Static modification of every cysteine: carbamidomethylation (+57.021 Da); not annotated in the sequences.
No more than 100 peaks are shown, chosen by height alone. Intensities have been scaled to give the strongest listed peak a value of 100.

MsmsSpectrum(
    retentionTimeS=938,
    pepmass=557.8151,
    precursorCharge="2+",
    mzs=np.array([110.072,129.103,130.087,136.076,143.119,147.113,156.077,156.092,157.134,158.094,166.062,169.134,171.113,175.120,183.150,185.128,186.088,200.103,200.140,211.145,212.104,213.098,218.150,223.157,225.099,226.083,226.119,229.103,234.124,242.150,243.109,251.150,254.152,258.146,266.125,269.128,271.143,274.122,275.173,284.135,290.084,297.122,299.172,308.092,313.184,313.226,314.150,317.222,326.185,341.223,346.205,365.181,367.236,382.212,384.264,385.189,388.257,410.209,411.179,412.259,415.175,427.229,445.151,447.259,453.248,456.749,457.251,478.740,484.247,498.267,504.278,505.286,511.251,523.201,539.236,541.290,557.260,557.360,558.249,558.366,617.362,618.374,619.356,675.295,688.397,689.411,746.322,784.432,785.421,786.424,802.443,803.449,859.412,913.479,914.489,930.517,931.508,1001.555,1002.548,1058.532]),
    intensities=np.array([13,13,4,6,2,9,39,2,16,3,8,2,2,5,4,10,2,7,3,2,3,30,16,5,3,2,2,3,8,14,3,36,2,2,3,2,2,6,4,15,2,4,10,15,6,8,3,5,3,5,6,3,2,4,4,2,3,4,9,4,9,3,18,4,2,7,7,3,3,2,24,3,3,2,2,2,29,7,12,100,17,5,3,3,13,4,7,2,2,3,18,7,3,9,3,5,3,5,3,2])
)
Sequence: LAQNALGTAQK [99%]
Modified residues: none; Formula: C47H83N15O16; Calculated monoisotopic mass: 1113.6142 Da; Share of listed intensity explained: 30%; Cleavages seen: 10 of 10; From protein: Basement membrane-specific heparan sulfate proteoglycan core protein (HSPG2, P98160); Protein positions: 3186-3196; Specificity: one end was not made by the enzyme
Peak labels: 129.103 y1-H2O+, 130.087 y1-NH3+, 147.113 y1+, 157.134 a2+, 185.128 b2+, 242.150 int(ALG), 258.146 y2-NH3+, 275.173 y2+, 299.172 int(NAL), 313.184 b3+, 346.205 y3+, 410.209 b4-NH3+, 427.229 b4+, 447.259 y4+, 456.749 y9-H2O++, 457.251 y9-H2O++ iso1, 498.267 b5+, 504.278 y5+, 505.286 y5+ iso1, 617.362 y6+, 688.397 y7+, 784.432 y8-H2O+, 785.421 y8-NH3+, 802.443 y8+, 803.449 y8+ iso1, 913.479 y9-NH3+, 914.489 y9-NH3+ iso1, 930.517 y9+, 1001.555 y10+

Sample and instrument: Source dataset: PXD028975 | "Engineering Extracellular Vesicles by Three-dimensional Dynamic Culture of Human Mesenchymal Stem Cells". Sample source (organism): Homo sapiens. The sample: strain: primary bone marrow mesenchymal stem cells; material: extracellular vesicles from conditioned medium; treatment: 3D dynamic aggregate culture; medium: alpha-MEM with 10% EV-depleted fetal bovine serum; extract: PEG precipitation, S-trap digest, high pH reversed-phase fractionation. The sample was digested using trypsin. The experiment used Q Exactive HF as its mass spectrometer.